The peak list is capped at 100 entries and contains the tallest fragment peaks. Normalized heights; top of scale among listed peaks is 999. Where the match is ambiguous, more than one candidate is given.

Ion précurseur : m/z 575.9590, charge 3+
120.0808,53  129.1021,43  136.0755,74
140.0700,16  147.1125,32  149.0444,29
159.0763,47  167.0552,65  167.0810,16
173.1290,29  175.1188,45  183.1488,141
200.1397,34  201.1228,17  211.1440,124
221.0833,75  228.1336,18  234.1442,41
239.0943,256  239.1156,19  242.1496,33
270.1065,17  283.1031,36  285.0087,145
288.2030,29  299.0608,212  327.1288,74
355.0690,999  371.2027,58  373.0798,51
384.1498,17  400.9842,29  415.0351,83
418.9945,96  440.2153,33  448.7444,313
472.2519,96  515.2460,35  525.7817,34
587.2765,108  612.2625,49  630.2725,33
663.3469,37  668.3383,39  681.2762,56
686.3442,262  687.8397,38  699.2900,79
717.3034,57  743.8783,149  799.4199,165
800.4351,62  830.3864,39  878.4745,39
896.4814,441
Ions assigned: 129.1021 = y1-H2O | 147.1125 = y1 | 159.0763 = a1 | 234.1442 = y2 | 270.1065 = b2-H2O | 371.2027 = y3 | 384.1498 = b3-H2O | 448.7444 = y8(2+) | 472.2519 = y4 | 515.2460 = b4 | 587.2765 = y5 | 612.2625 = b5-H2O | 630.2725 = b5 | 663.3469 = internal PLVDTH | 668.3383 = y6-H2O | 686.3442 = y6 | 699.2900 = b6-H2O | 717.3034 = b6 | 830.3864 = b7 | 878.4745 = y8-H2O | 896.4814 = y8
Rank 1: (cam)-ETNLDSLPLVDTHSK (uncertain); or E(cam)TNLDSLPLVDTHSK (outside chance); or ETNLD(cam)SLPLVDTHSK (outside chance)
Precursor neutral mass: 1724.855 Da

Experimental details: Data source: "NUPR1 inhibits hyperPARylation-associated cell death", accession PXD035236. The sample material stems from Homo sapiens. Conditions of this sample: strain: MiaPaCa-2; material: cell lysate immunoprecipitate; genotype: GFP-NUPR1 overexpression; treatment: control (complete DMEM); time: 24 h; extract: anti-GFP immunoprecipitation (GFP-Trap). The peptides come from proteins digested with trypsin. Fragmentation was carried out by HCD, with Q Exactive Plus as the instrument.